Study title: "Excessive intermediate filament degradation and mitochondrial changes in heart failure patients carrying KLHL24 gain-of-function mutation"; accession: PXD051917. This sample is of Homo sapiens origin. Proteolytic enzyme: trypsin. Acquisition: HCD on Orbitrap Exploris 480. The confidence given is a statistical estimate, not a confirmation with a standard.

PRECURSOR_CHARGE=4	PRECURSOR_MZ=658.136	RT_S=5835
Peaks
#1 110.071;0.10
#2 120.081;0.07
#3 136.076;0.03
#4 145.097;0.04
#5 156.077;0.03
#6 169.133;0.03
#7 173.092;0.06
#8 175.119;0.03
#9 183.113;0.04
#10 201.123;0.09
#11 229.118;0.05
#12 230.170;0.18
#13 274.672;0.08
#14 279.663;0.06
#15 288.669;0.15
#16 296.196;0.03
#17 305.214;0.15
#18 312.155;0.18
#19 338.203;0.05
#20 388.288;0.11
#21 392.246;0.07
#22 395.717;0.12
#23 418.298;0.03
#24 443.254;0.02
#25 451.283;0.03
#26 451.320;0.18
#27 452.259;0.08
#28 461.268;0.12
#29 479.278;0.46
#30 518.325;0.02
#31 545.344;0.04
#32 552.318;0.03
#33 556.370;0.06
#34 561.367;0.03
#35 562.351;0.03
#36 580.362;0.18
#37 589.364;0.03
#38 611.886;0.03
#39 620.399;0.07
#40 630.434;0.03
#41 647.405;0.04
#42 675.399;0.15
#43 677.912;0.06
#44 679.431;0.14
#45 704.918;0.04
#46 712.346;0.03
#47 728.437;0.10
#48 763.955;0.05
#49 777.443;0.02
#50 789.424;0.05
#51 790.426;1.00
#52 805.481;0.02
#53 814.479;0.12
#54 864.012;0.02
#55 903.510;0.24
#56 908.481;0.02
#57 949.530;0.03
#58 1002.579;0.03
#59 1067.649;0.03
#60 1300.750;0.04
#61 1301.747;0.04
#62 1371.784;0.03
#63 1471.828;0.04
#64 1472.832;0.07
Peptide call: [+304.2071]-SSPVDLVTATDQK[+304.2071]VEK[+304.2071]
Estimated probability: 0.99
Next best: none
Formula: C97[13C]21H200N22[15N]6O37
Theoretical neutral mass: 2628.5156 Da
Share of listed intensity explained: 69%
Cleavages seen: 14 of 15
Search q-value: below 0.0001
Organism: Homo sapiens
Neutral mass: 2628.515 Da
Assignments: 451.320 -> y1, 580.362 -> y2, 679.431 -> y3, 556.370 -> y4^2, 620.399 -> y5^2, 677.912 -> y6^2, 728.437 -> y7^2, 763.955 -> y8^2, 814.479 -> y9^2, 864.012 -> y10^2, 392.246 -> b1, 479.278 -> b2, 675.399 -> b4, 790.426 -> b5, 903.510 -> b6, 1002.579 -> b7, 562.351 -> y2-H2O, 611.886 -> y5-NH3^2, 805.481 -> y9-H2O^2, 461.268 -> b2-H2O, 451.283 -> a2, 647.405 -> a4, 145.097 -> internal TA-CO, 173.092 -> internal TA, 183.113 -> internal VT-H2O, 201.123 -> internal VT, 229.118 -> internal DL, 312.155 -> internal PVD, 561.367 -> internal QK[+304.2071], 777.443 -> internal TDQK[+304.2071], 305.214 -> intact tag